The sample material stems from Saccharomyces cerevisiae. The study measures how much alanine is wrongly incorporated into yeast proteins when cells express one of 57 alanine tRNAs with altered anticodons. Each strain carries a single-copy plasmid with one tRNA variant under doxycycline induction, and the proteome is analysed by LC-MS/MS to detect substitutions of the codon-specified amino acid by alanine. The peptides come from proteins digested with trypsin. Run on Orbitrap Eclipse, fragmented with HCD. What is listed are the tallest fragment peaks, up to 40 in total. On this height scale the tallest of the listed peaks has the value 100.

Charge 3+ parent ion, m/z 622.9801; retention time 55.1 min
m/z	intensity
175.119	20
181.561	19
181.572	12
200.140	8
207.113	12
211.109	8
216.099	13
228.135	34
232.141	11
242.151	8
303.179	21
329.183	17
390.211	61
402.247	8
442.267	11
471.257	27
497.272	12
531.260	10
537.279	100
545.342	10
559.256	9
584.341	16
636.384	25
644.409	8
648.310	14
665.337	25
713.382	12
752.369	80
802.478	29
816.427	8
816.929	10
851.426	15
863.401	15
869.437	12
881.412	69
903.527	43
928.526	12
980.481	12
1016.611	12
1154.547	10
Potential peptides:
1) AASAK(+42.01)IESSVESQFSAGR 98%
Modifications: acetylation on K5
Molecular formula: C78H127N23O30
Explained intensity: 65%
Bonds covered: 12 of 17
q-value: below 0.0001
Source protein: Small ribosomal subunit protein eS8A (RPS8A, P0CX39)
Position in protein: 147-164
Species: Saccharomyces cerevisiae
Measured neutral mass: 1865.918 Da
Order not fixed by the main ion series: A1-K5
Labelled peaks: y5 537.28, y7 752.37, y8 881.41, y4 390.21, b5 471.26, y6 665.34, y3 303.18, y1 175.12, internal-SAK(+42.01) 329.18, b6 584.34, y8-H2O 863.40, y6-NH3 648.31, internal-SQ 216.10, b9-H2O 869.44, y9 980.48, b7 713.38, internal-SAK(+42.01)I 442.27, y2 232.14, y11 1154.55, internal-AK(+42.01) 242.15